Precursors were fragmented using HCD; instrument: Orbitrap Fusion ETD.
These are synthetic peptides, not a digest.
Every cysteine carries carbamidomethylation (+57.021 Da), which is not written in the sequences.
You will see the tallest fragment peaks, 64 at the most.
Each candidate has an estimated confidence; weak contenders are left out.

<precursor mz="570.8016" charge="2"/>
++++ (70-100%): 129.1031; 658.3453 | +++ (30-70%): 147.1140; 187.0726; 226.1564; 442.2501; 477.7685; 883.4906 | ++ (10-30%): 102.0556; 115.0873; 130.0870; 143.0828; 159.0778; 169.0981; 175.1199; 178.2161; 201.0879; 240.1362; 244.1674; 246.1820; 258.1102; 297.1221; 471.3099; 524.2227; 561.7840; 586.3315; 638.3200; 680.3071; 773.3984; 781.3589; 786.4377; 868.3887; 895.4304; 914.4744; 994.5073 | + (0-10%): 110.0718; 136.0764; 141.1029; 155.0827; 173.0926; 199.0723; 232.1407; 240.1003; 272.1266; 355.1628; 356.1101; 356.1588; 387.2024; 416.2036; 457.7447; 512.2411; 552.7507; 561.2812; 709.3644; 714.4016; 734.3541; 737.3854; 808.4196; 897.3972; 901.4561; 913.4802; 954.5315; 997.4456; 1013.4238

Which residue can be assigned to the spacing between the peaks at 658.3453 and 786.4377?
The distance between the peaks is 128.0924, which fits the residue mass of lysine (K), 128.0950.

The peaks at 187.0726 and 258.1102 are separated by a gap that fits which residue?
The difference is 71.0376, which corresponds to alanine (A), residue mass 71.0371.

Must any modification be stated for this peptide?
The answer is no.

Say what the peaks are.
147.1140 y1 +K
246.1820 y2 +V
658.3453 y6
786.4377 y7 +K
883.4906 y8 +P
442.2501 y8++
954.5315 y9 +A
477.7685 y9++
187.0726 b2 +GE
258.1102 b3 +A
355.1628 b4 +P
895.4304 b9
129.1031 y1-H2O
130.0870 y1-NH3
240.1003 b3-H2O
159.0778 a2
141.1029 internal-AP-CO
155.0827 internal-PG
169.0981 internal-AP
173.0926 internal-EA-CO
201.0879 internal-EA
226.1564 internal-PK
512.2411 internal-PGEEV
638.3200 internal-PKPGEE
102.0556 Imm-E

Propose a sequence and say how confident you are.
{"GEAPKPGEEVK": 0.99}

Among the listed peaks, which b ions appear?
b2, b3, b4 and b9.

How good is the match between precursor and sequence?
The calculated m/z comes out at 570.7984, for an error of +5.6 ppm.